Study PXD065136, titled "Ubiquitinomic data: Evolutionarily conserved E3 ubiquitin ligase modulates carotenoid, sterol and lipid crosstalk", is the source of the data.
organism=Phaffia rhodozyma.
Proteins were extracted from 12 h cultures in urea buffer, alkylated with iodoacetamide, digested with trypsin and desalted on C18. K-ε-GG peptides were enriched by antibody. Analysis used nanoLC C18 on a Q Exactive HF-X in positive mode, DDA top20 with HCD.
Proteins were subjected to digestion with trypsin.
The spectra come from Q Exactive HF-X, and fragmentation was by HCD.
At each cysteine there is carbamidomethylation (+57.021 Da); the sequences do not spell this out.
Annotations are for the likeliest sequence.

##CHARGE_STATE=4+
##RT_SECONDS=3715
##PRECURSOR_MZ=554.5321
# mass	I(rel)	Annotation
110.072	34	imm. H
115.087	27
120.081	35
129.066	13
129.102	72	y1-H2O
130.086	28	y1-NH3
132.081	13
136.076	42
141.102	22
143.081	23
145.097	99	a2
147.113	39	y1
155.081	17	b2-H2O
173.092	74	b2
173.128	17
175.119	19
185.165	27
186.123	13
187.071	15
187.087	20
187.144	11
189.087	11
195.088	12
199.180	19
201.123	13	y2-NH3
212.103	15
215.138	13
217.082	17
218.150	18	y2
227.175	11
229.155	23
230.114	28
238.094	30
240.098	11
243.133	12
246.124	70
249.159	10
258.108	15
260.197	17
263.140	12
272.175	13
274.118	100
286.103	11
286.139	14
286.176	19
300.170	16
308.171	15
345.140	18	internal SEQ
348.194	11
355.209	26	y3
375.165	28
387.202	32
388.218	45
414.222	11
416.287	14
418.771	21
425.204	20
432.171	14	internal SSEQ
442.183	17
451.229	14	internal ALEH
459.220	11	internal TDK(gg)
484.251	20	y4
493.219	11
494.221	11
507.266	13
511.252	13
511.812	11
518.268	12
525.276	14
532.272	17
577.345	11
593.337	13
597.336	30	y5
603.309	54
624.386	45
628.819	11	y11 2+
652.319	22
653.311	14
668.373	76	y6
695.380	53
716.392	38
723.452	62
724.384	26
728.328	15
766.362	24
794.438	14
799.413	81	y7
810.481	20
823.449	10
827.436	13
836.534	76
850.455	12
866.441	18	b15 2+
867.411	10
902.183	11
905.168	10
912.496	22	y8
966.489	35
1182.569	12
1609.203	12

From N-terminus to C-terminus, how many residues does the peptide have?
The peptide is 19 residues long.

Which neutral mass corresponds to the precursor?
2214.099 Da = 4 × (m/z − 1.00728).

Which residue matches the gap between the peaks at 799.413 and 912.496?
The interval measures 113.083 and matches leucine or isoleucine (L/I), residue mass 113.084.

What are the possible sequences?
TATDK(gg)QLSSEQIMALEHAK
Est. probability: 99%
Other contenders: none found
Apparently also in the isolation window: SWLVAHGVIK, charge 2, m/z 555.33; its peaks: 260.197 y2, 274.118 b2, 387.202 b3, 416.287 y4, 624.386 y6, 723.452 y7, 836.534 y8, 850.455 b8